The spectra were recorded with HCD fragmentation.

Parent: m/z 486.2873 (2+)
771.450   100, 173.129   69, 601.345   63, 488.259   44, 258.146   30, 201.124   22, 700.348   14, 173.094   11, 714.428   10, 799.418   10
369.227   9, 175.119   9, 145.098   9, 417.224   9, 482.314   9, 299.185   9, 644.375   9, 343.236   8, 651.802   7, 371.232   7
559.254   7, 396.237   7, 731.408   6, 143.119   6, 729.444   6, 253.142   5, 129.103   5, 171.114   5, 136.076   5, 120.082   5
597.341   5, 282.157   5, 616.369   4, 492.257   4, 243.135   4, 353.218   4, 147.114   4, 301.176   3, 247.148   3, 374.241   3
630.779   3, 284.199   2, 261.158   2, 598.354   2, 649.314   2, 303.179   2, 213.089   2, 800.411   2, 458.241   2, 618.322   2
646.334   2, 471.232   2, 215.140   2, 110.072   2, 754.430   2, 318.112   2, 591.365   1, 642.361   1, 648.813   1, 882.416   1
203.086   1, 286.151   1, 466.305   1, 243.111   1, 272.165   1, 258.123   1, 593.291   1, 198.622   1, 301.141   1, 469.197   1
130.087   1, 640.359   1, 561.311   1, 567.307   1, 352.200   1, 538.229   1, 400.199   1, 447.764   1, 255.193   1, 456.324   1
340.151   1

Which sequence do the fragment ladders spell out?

The precursor at m/z 486.2873 with charge 2+ has a neutral mass of 970.560 Da.

y series (read from the C-terminus; start 19.018, water plus a proton):
y1 175.119: +156.101 = R
y2 303.179: +128.060 = Q
y3 417.224: +114.045 = N
y4 488.259: +71.035 = A
y5 601.345: +113.086 = L/I
y6 714.428: +113.083 = L/I
y7 771.450: +57.022 = G
Remainder from the last y ion to MH+: 200.12 = a gap consistent with L/I + S, or T + V

b series from the N-terminal end, starting value H+ (1.007):
b2 201.124: +200.117 = a gap consistent with L/I + S, or T + V
b3 258.146: +57.022 = G
b4 371.232: +113.086 = L/I

These singly charged ions give only part of the sequence: [200.117 Da]GLLANQR. Mass does not tell L from I, so L stands for either.

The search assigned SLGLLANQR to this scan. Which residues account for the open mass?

Gap 200.117 -> SL (200.116)
Total: 970.556 Da calculated, 970.560 Da from the precursor.

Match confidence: very strong
Identified fragments: 175.119 y1; 303.179 y2; 417.224 y3; 488.259 y4; 601.345 y5; 301.176 y5^2; 714.428 y6; 771.450 y7; 201.124 b2; 258.146 b3; 371.232 b4; 286.151 y2-NH3; 400.199 y3-NH3; 471.232 y4-NH3; 754.430 y7-NH3; 353.218 b4-H2O; 466.305 b5-H2O; 173.129 a2; 343.236 a4; 143.119 internal-LG-CO; 171.114 internal-LG; 243.111 internal-NQ; 284.199 internal-LGL